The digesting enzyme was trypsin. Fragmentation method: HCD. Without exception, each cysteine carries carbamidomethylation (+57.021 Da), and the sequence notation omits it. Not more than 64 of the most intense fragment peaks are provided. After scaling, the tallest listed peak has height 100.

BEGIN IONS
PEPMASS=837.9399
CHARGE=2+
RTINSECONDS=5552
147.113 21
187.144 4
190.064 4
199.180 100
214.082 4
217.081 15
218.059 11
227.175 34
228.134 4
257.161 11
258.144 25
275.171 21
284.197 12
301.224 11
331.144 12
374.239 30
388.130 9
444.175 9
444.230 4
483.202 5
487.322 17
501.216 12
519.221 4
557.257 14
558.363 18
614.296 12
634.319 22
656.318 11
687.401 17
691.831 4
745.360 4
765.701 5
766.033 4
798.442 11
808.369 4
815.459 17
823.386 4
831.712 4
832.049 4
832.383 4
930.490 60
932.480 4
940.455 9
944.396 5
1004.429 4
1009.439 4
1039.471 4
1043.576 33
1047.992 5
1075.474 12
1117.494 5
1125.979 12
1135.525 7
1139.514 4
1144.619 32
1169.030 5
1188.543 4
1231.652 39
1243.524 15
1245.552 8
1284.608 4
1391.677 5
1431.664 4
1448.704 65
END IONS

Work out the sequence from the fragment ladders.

For precursor m/z 837.9399 and charge 2+: neutral mass 1673.865 Da.

y-ion series, C-terminus onward, starting at 19.018 (water plus a proton):
y1 147.113: +128.095 = K
y2 275.171: +128.058 = Q
y3 374.239: +99.068 = V
y4 487.322: +113.083 = L/I
y5 558.363: +71.041 = A
y6 687.401: +129.038 = E
y7 815.459: +128.058 = Q
y8 930.490: +115.031 = D
y9 1043.576: +113.086 = L/I
y10 1144.619: +101.043 = T
y11 1231.652: +87.033 = S
y12 1391.677: +160.025 = C(+57.02)
y13 1448.704: +57.027 = G
From the final y ion to the full peptide (MH+): 226.17 = a mass that would fit L/I + L/I

b series, read from the N-terminus, beginning at a proton (1.007):
b2 227.175: +226.168 = a mass that would fit L/I + L/I
b3 284.197: +57.022 = G
b4 444.230: +160.033 = C(+57.02)
b? 1188.543: +744.313 = an unassigned stretch

Reading, N- to C-terminus: [226.168]GCSTLDQEALVQK (unresolved stretches are given as masses). L = Leu or Ile.

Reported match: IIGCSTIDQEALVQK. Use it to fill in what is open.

II accounts for the 226.168 gap (calc. 226.168).
Whole peptide: calculated 1673.866 Da, measured 1673.865.

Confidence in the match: 99%
Matched peaks: 147.113 is y1; 190.064 is internal GC-CO; 199.180 is a2; 218.059 is internal GC; 227.175 is b2; 228.134 is internal VQ; 257.161 is y2-H2O; 258.144 is y2-NH3; 275.171 is y2; 284.197 is b3; 331.144 is internal IGC; 374.239 is y3; 444.175 is internal DQEA; 444.230 is b4; 487.322 is y4; 558.363 is y5; 614.296 is b6-H2O; 687.401 is y6; 798.442 is y7-NH3; 815.459 is y7; 930.490 is y8; 1043.576 is y9; 1144.619 is y10; 1188.543 is b11; 1231.652 is y11; 1284.608 is b12-NH3; 1391.677 is y12; 1431.664 is y13-NH3; 1448.704 is y13